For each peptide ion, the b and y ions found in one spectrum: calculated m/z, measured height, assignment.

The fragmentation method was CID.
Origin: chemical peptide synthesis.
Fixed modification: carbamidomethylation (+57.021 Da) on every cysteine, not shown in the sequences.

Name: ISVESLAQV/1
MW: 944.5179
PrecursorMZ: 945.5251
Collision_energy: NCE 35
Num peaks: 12
300.192 1 b3
317.182 18 y3
429.234 37 b4
430.266 15 y4
516.266 83 b5
517.298 80 y5
629.350 254 b6
646.341 81 y6
700.388 385 b7
745.409 69 y7
828.446 999 b8
832.441 7 y8

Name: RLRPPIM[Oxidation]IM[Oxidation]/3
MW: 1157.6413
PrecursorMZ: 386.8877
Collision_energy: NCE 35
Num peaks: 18
166.053 104 y1
262.177 1 b4++
270.192 1 b2
279.137 36 y2
310.703 1 b5++
367.245 41 b6++
426.173 8 y3
426.294 8 b3
440.763 249 b7++
445.235 1 y7++
497.305 999 b8++
523.346 1 b4
539.257 1 y4
620.399 1 b5
636.310 1 y5
733.362 1 y6
733.483 1 b6
880.519 1 b7

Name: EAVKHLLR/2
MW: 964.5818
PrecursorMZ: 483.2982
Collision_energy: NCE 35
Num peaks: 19
175.119 504 y1
201.087 143 b2
269.677 24 y4++
283.158 53 b5++
288.203 180 y2
300.155 74 b3
333.724 96 y5++
383.258 89 y6++
396.242 127 b7++
401.287 164 y3
418.777 317 y7++
428.250 999 b4
538.346 140 y4
565.309 89 b5
666.441 94 y5
678.393 382 b6
765.509 57 y6
791.477 758 b7
836.547 194 y7

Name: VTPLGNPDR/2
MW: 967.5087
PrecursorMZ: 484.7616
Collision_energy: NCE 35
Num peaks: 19
175.119 3 y1
201.123 40 b2
251.124 1 y4++
290.146 1 y2
298.176 1 b3
336.177 1 y6++
384.704 999 y7++
387.199 12 y3
411.260 19 b4
435.227 16 y8++
468.282 9 b5
501.242 11 y4
558.263 51 y5
582.325 7 b6
671.347 6 y6
679.377 1 b7
768.400 137 y7
794.404 2 b8
869.448 1 y8

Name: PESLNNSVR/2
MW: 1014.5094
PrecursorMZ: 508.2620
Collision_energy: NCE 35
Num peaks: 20
175.119 34 y1
227.103 234 b2
238.135 1 y4++
274.187 29 y2
295.156 1 y5++
314.135 80 b3
351.698 2 y6++
361.219 72 y3
395.214 3 y7++
427.219 36 b4
459.736 8 y8++
475.262 81 y4
541.262 19 b5
589.305 225 y5
655.305 11 b6
702.389 117 y6
742.337 4 b7
789.421 999 y7
841.405 12 b8
918.464 156 y8

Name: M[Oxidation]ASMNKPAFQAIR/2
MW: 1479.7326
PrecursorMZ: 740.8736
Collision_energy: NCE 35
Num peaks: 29
288.203 16 y2
306.112 3 b3
340.149 8 b6++
353.206 4 y6++
359.240 33 y3
388.675 4 b7++
424.194 11 b8++
437.152 17 b4
487.299 72 y4
497.728 9 b9++
551.195 48 b5
588.321 22 y10++
597.276 29 b11++
634.367 74 y5
653.818 13 b12++
667.356 21 y12++
679.290 80 b6
705.404 86 y6
776.343 16 b7
802.457 999 y7
847.380 18 b8
930.552 129 y8
994.448 27 b9
1044.595 75 y9
1122.507 23 b10
1175.635 3 y10
1262.667 10 y11
1306.628 49 b12
1333.704 15 y12

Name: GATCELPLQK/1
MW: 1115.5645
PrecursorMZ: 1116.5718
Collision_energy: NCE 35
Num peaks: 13
388.255 20 y3
390.144 3 b4
485.308 999 y4
519.187 19 b5
598.392 173 y5
632.271 96 b6
727.435 49 y6
729.324 56 b7
842.408 142 b8
887.466 75 y7
970.466 260 b9
988.513 120 y8
1059.550 7 y9

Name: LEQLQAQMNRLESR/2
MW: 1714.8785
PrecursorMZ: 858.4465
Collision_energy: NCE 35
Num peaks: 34
243.134 15 b2
262.151 296 y2
371.193 150 b3
391.194 48 y3
453.235 10 y7++
484.277 67 b4
504.278 120 y4
517.264 22 y8++
552.783 68 y9++
612.335 36 b5
616.812 43 y10++
660.379 24 y5
663.353 26 b11++
673.354 80 y11++
683.372 49 b6
727.875 33 b12++
737.383 999 y12++
771.391 43 b13++
774.422 32 y6
801.904 47 y13++
811.431 49 b7
905.462 35 y7
942.471 21 b8
1033.521 32 y8
1056.514 19 b9
1104.558 35 y9
1212.615 184 b10
1232.616 21 y10
1325.699 97 b11
1345.700 8 y11
1454.742 845 b12
1473.759 9 y12
1541.774 105 b13
1602.802 1 y13

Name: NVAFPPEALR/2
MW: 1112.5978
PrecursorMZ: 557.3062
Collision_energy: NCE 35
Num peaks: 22
175.119 12 y1
214.119 236 b2
285.156 337 b3
288.203 10 y2
293.171 1 y5++
341.698 49 y6++
359.240 8 y3
415.232 42 y7++
432.224 429 b4
450.751 16 y8++
488.283 4 y4
500.285 18 y9++
529.277 31 b5
585.336 23 y5
626.330 1 b6
682.388 999 y6
755.372 5 b7
826.409 6 b8
829.457 317 y7
900.494 447 y8
939.493 12 b9
999.562 1 y9

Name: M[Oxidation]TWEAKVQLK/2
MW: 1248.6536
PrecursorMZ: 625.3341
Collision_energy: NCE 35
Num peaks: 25
249.090 245 b2
260.197 170 y2
308.213 9 y5++
343.732 8 y6++
382.176 4 b6++
388.255 194 y3
408.253 14 y7++
431.710 23 b7++
435.170 365 b3
487.324 617 y4
495.739 77 b8++
501.293 640 y8++
551.816 259 y9++
552.281 197 b9++
564.212 238 b4
615.419 573 y5
635.249 129 b5
686.456 816 y6
763.344 123 b6
815.499 999 y7
862.413 305 b7
990.471 324 b8
1001.578 958 y8
1102.625 114 y9
1103.555 430 b9

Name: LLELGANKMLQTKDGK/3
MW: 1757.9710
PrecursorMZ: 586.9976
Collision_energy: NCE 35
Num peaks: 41
204.134 54 y2
224.132 1 y4++
227.175 80 b2
274.656 1 y5++
319.161 8 y3
338.685 4 y6++
356.218 74 b3
395.227 9 y7++
420.253 4 b8++
447.256 12 y4
460.747 5 y8++
469.302 27 b4
485.773 10 b9++
524.795 13 y9++
526.324 13 b5
542.315 21 b10++
548.304 33 y5
597.361 6 b6
606.344 5 b11++
617.335 43 y11++
645.845 262 y12++
656.868 18 b12++
676.362 36 y6
702.387 339 y13++
711.404 6 b7
720.916 8 b13++
766.909 999 y14++
778.429 537 b14++
789.446 19 y7
806.940 14 b15++
823.451 125 y15++
839.499 10 b8
920.487 11 y8
970.539 20 b9
1048.582 1 y9
1083.623 7 b10
1162.625 2 y10
1211.682 4 b11
1233.662 1 y11
1290.683 1 y12
1312.729 2 b12

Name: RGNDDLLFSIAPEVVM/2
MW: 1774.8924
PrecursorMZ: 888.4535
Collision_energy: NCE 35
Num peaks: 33
249.127 1 y2
328.173 4 b3
348.195 9 y3
443.200 9 b4
466.235 4 b8++
477.238 3 y4
558.227 15 b5
566.293 8 b10++
574.291 457 y5
601.812 47 b11++
645.328 434 y6
650.338 10 b12++
671.311 41 b6
714.859 87 b13++
758.412 31 y7
764.394 488 b14++
784.395 116 b7
813.928 453 b15++
845.444 139 y8
931.463 265 b8
992.512 74 y9
1018.495 55 b9
1105.596 22 y10
1131.579 780 b10
1202.616 999 b11
1218.680 3 y11
1299.669 2 b12
1333.707 3 y12
1428.712 33 b13
1448.734 1 y13
1527.780 52 b14
1562.777 1 y14
1626.849 1 b15